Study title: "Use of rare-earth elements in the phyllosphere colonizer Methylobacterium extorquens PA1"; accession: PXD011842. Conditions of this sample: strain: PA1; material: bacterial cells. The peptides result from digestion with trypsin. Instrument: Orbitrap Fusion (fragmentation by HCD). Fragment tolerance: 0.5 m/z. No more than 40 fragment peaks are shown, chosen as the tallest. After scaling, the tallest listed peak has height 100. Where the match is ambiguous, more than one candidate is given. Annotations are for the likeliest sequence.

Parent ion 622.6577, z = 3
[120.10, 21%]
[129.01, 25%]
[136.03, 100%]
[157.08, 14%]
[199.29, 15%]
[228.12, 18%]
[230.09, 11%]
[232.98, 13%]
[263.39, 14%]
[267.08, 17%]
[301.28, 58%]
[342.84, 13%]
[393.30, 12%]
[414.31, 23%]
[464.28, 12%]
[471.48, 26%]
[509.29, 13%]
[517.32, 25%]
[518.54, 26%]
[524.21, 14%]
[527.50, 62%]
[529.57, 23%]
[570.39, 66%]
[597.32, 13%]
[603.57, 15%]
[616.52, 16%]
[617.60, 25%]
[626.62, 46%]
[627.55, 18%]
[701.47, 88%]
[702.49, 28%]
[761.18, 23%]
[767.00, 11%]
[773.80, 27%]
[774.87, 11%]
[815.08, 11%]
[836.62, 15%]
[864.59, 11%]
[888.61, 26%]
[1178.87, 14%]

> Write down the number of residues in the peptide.
16 residues in total.

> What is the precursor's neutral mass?
Applying (m/z − 1.00728) × 3 yields 1864.951 Da.

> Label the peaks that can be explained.
* 120.10 = imm. F
* 136.03 = imm. Y
* 228.12 = b2
* 301.28 = y3
* 414.31 = y4
* 471.48 = b4
* 527.50 = y5
* 570.39 = b5
* 626.62 = y6
* 627.55 = y6 isotope
* 701.47 = b6
* 702.49 = b6 isotope
* 773.80 = y7
* 774.87 = y7 isotope
* 864.59 = b7
* 888.61 = y8

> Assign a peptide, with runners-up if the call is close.
ARQDVMYNDFVLIGPK
Confidence: 99%

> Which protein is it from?
Extracellular solute-binding protein (KEC54_15955, A0AAX3W9B0), residues 100 to 115; the same sequence is also encoded elsewhere (other genes: 1).

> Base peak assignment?
m/z 136.03 is due to imm. Y, that is, the immonium ion of tyrosine.